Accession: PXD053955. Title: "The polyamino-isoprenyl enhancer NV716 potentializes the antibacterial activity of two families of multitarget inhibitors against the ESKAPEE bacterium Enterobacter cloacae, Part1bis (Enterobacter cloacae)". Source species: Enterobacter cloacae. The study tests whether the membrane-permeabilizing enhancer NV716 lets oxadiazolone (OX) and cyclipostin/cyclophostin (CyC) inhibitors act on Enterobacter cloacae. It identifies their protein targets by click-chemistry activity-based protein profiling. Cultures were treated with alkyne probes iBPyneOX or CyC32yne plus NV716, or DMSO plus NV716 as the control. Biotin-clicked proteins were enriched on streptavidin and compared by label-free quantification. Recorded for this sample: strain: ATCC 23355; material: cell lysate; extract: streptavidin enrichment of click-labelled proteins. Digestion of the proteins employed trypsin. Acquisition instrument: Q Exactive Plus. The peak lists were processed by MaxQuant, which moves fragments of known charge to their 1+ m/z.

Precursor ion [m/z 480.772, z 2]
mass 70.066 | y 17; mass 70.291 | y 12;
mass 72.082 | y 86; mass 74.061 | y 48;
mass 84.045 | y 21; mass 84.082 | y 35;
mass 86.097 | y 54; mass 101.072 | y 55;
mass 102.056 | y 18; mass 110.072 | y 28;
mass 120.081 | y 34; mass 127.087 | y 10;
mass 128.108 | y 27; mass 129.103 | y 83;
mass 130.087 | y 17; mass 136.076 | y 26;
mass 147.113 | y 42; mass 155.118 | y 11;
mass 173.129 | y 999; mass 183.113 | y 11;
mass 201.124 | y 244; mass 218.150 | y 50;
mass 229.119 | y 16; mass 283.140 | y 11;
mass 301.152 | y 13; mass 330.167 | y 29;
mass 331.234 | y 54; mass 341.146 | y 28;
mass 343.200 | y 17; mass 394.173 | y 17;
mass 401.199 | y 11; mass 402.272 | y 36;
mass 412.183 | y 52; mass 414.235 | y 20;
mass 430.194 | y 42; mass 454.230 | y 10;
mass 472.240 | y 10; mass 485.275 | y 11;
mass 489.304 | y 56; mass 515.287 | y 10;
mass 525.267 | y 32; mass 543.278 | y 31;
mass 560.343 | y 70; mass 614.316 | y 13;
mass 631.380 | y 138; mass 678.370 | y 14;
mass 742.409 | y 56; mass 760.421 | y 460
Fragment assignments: [(147.113, "y(1)"), (218.150, "y(2)"), (331.234, "y(3)"), (402.272, "y(4)"), (489.304, "y(5)"), (560.343, "y(6)"), (631.380, "y(7)"), (760.421, "y(8)"), (201.124, "b(2)"), (330.167, "b(3)"), (472.240, "b(5)"), (129.103, "y(1)-18"), (130.087, "y(1)-17"), (742.409, "y(8)-18"), (183.113, "b(2)-18"), (454.230, "b(5)-18"), (74.061, "a(1)"), (173.129, "a(2)"), (229.119, "internal VE"), (301.152, "internal AASA"), (343.200, "internal ASAL"), (72.082, "immonium V"), (84.045, "immonium E-18"), (84.082, "immonium K-17"), (86.097, "immonium L/I"), (102.056, "immonium E")]
Rank 1: TVEAASALAK
How sure: 99%
Competing matches: none found
Monoisotopic mass: 959.5288 Da
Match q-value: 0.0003
Observed mass: 959.529 Da
Residues whose order the peaks leave open: T1-V2